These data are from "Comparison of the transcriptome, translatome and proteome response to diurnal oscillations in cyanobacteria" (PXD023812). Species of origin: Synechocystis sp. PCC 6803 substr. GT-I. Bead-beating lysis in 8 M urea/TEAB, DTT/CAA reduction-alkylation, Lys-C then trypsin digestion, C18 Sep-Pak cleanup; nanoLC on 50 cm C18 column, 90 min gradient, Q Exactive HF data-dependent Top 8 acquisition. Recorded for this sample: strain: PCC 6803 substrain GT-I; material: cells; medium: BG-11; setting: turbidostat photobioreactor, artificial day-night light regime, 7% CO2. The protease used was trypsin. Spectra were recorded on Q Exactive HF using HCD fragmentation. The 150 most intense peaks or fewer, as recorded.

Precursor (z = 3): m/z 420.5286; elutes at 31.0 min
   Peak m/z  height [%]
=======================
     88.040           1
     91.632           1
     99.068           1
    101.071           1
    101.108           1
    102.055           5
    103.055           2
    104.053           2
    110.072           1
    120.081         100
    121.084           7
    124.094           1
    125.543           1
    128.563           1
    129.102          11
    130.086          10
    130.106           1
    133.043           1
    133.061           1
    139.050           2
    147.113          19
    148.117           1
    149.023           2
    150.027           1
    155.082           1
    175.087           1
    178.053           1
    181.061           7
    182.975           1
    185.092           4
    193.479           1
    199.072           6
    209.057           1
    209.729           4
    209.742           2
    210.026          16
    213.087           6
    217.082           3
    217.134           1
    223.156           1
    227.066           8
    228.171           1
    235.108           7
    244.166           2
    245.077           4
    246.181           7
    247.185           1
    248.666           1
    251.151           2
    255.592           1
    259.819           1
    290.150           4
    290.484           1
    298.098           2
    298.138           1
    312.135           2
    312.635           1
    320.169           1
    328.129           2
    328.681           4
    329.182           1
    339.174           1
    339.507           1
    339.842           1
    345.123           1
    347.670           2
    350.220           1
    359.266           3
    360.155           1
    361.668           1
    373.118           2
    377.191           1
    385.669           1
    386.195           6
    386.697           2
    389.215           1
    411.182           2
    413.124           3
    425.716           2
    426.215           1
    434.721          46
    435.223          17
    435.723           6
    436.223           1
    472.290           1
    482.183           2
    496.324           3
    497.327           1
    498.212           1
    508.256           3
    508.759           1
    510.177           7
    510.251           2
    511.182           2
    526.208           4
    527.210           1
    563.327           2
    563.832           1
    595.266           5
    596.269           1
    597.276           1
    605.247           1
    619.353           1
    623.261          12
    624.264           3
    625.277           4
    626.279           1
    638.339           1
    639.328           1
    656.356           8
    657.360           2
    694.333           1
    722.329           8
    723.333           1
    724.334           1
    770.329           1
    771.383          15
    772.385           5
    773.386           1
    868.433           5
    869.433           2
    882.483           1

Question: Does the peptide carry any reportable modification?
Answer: Yes. On the peptide: carbamidomethylation on C6.

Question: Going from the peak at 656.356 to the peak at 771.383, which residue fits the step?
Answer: Taking the difference yields 115.027, in agreement with aspartate (D), residue mass 115.027.

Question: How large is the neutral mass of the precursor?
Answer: Mass (neutral) 1258.564 Da, computed as (m/z − 1.00728) × 3.

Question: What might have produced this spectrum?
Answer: EDFPDC(+57.02)HLVK (0.99)

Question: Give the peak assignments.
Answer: 88.040 is imm. D, 101.108 is imm. K, 102.055 is a1, 110.072 is imm. H, 120.081 is imm. F, 121.084 is imm. F 13C, 129.102 is y1-H2O, 130.086 is y1-NH3, 130.106 is y1-H2O 13C, 133.043 is imm. C(cam), 147.113 is y1, 148.117 is y1 13C, 185.092 is int PD-CO, 213.087 is int PD, 217.082 is a2, 223.156 is int HL-CO, 227.066 is b2-H2O, 228.171 is y2-H2O, 245.077 is b2, 246.181 is y2, 247.185 is y2 13C, 248.666 is y4++, 251.151 is int HL, 290.150 is y7+++, 290.484 is y7+++ 13C, 298.098 is int C(+57.02)H, 320.169 is y5-NH3++, 328.681 is y5++, 329.182 is y5++ 13C, 339.174 is y8+++, 339.507 is y8+++ 13C, 339.842 is y8+++ 13C2, 350.220 is int HLV, 359.266 is y3, 360.155 is int DFP, 373.118 is int PDC(+57.02), 377.191 is y6-H2O++, 386.195 is y6++, 386.697 is y6++ 13C, 411.182 is int C(+57.02)HL, 413.124 is int DC(+57.02)H, 425.716 is y7-H2O++, 426.215 is y7-H2O++ 13C, 434.721 is y7++, 435.223 is y7++ 13C, 435.723 is y7++ 13C2, 436.223 is y7++ 13C3, 496.324 is y4, 497.327 is y4 13C, 508.256 is y8++, 508.759 is y8++ 13C, 510.177 is int PDC(+57.02)H, 510.251 is int C(+57.02)HLV, 511.182 is int PDC(+57.02)H 13C, 526.208 is int DC(+57.02)HL, 527.210 is int DC(+57.02)HL 13C, 623.261 is int PDC(+57.02)HL, 624.264 is int PDC(+57.02)HL 13C, 639.328 is y5-NH3, 656.356 is y5, 657.360 is y5 13C, 722.329 is int PDC(+57.02)HLV, 723.333 is int PDC(+57.02)HLV 13C, 724.334 is int PDC(+57.02)HLV 13C2, 771.383 is y6, 772.385 is y6 13C, 773.386 is y6 13C2, 868.433 is y7, 869.433 is y7 13C